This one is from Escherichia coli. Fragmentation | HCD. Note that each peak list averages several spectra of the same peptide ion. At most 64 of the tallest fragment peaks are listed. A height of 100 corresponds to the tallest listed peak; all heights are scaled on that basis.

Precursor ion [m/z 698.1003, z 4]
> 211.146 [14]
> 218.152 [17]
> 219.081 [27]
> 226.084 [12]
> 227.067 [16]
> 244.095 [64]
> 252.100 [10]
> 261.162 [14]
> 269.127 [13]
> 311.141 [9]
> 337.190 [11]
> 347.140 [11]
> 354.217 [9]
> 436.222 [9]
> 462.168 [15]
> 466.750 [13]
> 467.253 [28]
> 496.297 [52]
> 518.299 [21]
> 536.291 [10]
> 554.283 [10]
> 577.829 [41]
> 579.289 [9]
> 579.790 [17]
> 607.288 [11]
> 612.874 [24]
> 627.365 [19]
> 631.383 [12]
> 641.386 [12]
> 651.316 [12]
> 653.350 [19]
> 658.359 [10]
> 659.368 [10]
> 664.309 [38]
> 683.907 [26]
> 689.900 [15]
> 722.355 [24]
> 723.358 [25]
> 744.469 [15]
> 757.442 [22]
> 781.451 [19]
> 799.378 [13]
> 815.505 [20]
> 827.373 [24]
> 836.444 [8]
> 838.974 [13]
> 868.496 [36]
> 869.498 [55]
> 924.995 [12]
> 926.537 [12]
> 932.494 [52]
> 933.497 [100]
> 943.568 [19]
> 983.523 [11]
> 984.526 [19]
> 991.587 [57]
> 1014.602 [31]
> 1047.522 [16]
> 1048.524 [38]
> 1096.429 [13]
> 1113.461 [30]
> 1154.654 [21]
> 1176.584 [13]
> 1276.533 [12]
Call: ARESYGYNGDYFLVYPIKVNQHR
ID confidence: 0.99
Modified residues: none | Chemical formula: C128H185N35O36 | Theoretical neutral mass: 2788.3721 Da | Share of listed intensity explained: 32% | Cleavages seen: 13 of 22 | Source protein: Biosynthetic arginine decarboxylase (speA, P21170) | Stretches of unproven order: A1-Y5, G9-D10, P16-I17, N20-R23
Interpreted peaks: y4 554.283 | y5 653.350 | y6 781.451 | y8 991.587 | y8²⁺ 496.297 | y9 1154.654 | y9²⁺ 577.829 | y10²⁺ 627.365 | y11²⁺ 683.907 | y12²⁺ 757.442 | y13²⁺ 838.974 | y15²⁺ 924.995 | b5 607.288 | b6 664.309 | b7 827.373 | b10 1113.461 | b11 1276.533 | a5 579.289 | a7 799.378